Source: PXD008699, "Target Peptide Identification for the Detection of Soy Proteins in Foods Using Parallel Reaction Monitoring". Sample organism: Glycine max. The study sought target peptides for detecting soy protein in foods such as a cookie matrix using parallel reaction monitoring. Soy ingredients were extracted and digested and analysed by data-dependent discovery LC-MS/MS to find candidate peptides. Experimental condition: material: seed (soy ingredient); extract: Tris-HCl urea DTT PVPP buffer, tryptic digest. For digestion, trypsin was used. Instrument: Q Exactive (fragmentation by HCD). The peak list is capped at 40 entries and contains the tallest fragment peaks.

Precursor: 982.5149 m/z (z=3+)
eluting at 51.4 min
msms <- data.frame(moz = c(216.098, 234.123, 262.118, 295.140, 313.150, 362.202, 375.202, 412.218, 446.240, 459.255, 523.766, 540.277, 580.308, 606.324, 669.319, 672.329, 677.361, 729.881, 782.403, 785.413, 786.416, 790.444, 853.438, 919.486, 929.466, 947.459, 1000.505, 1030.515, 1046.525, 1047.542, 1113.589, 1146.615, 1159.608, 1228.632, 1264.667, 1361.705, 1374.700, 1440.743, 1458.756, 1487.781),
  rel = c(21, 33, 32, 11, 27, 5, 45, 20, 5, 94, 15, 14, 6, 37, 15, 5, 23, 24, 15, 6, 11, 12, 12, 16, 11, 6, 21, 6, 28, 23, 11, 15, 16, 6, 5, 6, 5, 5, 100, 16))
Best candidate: NFLAGSKDNVISQIPSQVQELAFPGSAK, secure
Molecular formula: C131H209N35O42; Monoisotopic mass: 2944.5294 Da; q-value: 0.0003; Residues the ladder does not order: N1-F2, G5-N9, S12-Q13, S16-Q17, G25-K28
Annotation:
- y14, 1458.756
- y5, 459.255
- b3, 375.202
- y6, 606.324
- a2, 234.123
- b2, 262.118
- b10, 1046.525
- internal-PSQ, 313.150
- y14^2, 729.881
- y10, 1047.542
- y7, 677.361
- internal-SQ, 216.098
- internal-PSQV, 412.218
- b11, 1159.608
- b14, 1487.781
- y9, 919.486
- b10^2, 523.766
- internal-PSQVQE, 669.319
- y11, 1146.615
- internal-PSQVQ, 540.277
- y8, 790.444
- internal-PSQ-H2O, 295.140
- b9, 947.459
- b12-H2O, 1228.632
- y10-NH3, 1030.515
- y13, 1361.705
- b11^2, 580.308
- b13, 1374.700
- y4, 362.202
- b4, 446.240
- y14-H2O, 1440.743